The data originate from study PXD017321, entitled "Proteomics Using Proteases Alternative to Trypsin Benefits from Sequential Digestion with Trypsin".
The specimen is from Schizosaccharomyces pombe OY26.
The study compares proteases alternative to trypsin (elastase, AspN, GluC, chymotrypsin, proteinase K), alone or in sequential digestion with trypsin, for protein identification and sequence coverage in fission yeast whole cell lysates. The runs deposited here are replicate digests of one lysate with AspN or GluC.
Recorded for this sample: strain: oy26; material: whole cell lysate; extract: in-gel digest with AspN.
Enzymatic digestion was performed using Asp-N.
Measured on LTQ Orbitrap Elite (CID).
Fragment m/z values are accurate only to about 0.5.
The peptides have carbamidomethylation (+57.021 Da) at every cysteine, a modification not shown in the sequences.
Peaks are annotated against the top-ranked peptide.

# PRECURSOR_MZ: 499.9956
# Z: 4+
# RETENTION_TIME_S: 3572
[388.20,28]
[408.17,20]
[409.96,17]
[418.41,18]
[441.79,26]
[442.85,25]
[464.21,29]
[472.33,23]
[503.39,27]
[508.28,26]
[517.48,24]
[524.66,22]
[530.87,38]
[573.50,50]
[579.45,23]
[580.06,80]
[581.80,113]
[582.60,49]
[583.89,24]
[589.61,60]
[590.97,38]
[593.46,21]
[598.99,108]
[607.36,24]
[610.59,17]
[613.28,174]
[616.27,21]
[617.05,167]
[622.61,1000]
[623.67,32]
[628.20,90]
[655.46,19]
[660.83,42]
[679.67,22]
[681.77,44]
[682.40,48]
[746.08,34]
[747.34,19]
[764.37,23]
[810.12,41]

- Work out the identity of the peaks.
  b17^3	622.61
b10^2	581.80
b16^3	598.99
y17^3	628.20
b4	508.28
y7	764.37

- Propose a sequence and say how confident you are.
  DKYTPDKANEAEKVFGAN
Posterior probability: 99%